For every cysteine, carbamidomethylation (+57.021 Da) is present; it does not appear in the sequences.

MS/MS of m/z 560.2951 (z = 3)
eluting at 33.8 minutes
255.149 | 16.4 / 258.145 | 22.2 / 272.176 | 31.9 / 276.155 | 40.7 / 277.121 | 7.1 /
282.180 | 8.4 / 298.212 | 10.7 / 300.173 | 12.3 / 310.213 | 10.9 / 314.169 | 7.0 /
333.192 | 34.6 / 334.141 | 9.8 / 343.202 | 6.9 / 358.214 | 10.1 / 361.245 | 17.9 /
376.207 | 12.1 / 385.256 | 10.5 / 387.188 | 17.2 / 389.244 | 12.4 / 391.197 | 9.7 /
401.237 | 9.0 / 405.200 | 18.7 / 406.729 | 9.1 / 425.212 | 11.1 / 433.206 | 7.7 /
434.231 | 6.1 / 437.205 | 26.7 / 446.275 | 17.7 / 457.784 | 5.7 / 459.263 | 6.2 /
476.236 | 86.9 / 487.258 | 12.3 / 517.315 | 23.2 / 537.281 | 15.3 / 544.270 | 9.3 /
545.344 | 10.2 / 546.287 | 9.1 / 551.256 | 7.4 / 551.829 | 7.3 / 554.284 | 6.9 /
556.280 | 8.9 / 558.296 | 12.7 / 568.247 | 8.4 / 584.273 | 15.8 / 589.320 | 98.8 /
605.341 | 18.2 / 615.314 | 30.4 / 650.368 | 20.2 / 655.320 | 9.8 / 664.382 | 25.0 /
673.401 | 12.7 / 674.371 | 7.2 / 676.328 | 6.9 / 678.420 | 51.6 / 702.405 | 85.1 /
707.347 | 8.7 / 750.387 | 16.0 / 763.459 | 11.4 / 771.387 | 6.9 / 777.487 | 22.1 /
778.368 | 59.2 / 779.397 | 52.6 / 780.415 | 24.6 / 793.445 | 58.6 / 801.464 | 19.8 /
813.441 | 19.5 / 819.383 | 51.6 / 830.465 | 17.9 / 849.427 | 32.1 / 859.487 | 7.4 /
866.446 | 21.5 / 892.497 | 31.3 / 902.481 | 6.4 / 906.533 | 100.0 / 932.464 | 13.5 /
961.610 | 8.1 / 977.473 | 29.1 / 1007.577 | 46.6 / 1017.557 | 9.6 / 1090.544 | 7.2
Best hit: APIFEGYAQLIAEEK (99%)
Calculated monoisotopic mass: 1677.8614 Da; Precursor error: +1.2 ppm; Explained intensity: 39%; Cleavages seen: 10 of 14; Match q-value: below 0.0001; Organism: Myxococcus xanthus; Observed mass: 1677.863 Da; Stretches of unproven order: A1-I3, F4-E5, E14-K15
Ion assignments: 589.32 y5 | 476.24 y4 | 702.41 y6 | 778.37 b7 | 276.16 y2 | 849.43 b8 | 615.31 b6 | 977.47 b9 | 258.15 y2-H2O | 813.44 y7-NH3 | 405.20 y3 | 830.47 y7 | 387.19 y3-H2O | 750.39 a7 | 558.30 b5 | 487.26 int. PIFE | 298.21 int. LIA | 358.21 int. PIF | 334.14 int. FEG | 406.73 y7-H2O 2+ | 282.18 b3 | 1090.54 b10 | 314.17 int. IAE | 554.28 precursor-H2O 3+
Probably mixed in: LTLDGFILTK [z=2] - 361.25 y3 | 678.42 y6 | 793.45 y7 | 906.53 y8 | 1007.58 y9

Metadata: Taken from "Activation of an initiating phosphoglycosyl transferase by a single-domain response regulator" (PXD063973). Origin (species): Myxococcus xanthus DK 1622. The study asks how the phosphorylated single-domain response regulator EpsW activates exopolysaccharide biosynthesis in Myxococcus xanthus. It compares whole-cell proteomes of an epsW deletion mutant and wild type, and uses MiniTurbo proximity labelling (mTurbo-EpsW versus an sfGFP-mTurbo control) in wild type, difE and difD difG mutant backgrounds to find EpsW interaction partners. Recorded for this sample: strain: DK1622 background; material: cells. Cleavage enzyme: trypsin. Mass spectrometer: Orbitrap Exploris 480. Fragmentation method: HCD.